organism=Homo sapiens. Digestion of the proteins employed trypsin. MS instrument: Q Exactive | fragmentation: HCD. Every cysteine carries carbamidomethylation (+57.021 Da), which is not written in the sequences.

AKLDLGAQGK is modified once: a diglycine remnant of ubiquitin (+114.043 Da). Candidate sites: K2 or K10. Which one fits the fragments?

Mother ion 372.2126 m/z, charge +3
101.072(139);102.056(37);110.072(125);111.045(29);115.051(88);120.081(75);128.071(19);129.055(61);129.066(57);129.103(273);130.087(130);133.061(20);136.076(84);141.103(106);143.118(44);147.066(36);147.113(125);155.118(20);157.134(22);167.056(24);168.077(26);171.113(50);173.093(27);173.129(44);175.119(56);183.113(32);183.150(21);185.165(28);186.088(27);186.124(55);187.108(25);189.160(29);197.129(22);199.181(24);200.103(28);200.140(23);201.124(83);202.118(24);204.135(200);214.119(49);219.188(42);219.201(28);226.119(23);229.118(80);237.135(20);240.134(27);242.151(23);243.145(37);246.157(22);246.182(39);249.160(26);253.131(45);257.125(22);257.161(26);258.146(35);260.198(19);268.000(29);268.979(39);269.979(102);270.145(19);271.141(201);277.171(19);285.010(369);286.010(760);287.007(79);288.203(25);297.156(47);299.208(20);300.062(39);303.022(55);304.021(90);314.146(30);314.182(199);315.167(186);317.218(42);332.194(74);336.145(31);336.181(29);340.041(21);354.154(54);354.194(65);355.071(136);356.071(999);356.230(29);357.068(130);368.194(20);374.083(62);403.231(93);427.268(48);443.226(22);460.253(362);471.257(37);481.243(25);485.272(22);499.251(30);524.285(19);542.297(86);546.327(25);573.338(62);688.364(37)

The modification resides on K2; written in full, AK(gg)LDLGAQGK. Evidence: y2 at 204.135, b2 at 314.182 and y5 at 460.253. Fits K2. Does not fit K10.

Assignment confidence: confident, 99%
Peaks accounted for:
  460.25 y5
  129.10 y1-H2O
  204.14 y2
  314.18 b2
  315.17 y3-NH3
  101.07 immonium Q
  130.09 y1-NH3
  147.11 y1
  403.23 y4
  542.30 b4
  332.19 y3
  573.34 y6
  186.12 y2-H2O
  427.27 b3
  297.16 b2-NH3
  471.26 int(K(gg)LD)
  688.36 y7
  314.15 int(GAQG)
  187.11 y2-NH3
  202.12 y4(2+)
  242.15 int(LGA)
  257.13 int(GAQ)
  443.23 y5-NH3
  524.29 b4-H2O